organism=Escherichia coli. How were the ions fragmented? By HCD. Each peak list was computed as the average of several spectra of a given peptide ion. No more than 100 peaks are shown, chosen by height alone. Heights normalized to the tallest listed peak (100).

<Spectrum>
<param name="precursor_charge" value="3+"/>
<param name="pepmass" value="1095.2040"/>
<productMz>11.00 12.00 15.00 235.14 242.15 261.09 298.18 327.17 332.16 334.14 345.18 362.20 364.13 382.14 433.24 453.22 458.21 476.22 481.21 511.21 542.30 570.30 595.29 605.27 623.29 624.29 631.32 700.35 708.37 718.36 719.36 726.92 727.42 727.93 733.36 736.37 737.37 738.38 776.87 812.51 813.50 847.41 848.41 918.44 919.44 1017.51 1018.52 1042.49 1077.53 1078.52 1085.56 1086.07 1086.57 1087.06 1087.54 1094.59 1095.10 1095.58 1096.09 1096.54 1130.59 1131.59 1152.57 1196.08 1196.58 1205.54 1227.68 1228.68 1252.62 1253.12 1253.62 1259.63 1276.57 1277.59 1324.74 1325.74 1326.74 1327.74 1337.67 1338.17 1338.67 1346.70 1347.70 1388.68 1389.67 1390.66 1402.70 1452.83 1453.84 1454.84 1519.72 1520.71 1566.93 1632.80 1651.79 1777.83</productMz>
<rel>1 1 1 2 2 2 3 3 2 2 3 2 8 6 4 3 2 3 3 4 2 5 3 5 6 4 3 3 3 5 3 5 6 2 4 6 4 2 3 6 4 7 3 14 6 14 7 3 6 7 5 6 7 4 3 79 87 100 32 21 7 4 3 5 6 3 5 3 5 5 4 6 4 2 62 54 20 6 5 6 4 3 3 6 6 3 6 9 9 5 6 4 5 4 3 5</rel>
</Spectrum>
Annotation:
y3 362.20
y4 433.24
y5 570.30
y6 733.36
y7 847.41
y8 918.44
y9 1017.51
y10 1130.59
y11 1259.63
y12 1388.68
y13 1519.72
y14 1632.80
y20^2 1152.57
y21^2 1196.08
y22^2 1252.62
y24^2 1337.67
b3 382.14
b4 481.21
b14^2 776.87
b15 1651.79
y3-NH3 345.18
b3-H2O 364.13
a4 453.22
y7+i 848.41
y8+i 919.44
y9+i 1018.52
y10+i 1131.59
y21^2+i 1196.58
y22^2+i 1253.12
y22^2+2i 1253.62
y24^2+i 1338.17
y24^2+2i 1338.67
y12+i 1389.67
y12+2i 1390.66
y13+i 1520.71
Proposed sequence: MSYVEGLLSSNQKDVLMEEIVANYHANTK
Match confidence: 99%
Molecular formula: C142H227N37O48S2 | Theoretical neutral mass: 3282.5901 Da | Bonds covered: 19 of 28 | Protein: Phosphate acetyltransferase (pta, P0A9M8) | Residues: 72-100 | Protein's organism: Escherichia coli | Order not shown by the fragments: M1-Y3, G6-L7, S10-D14, N27-K29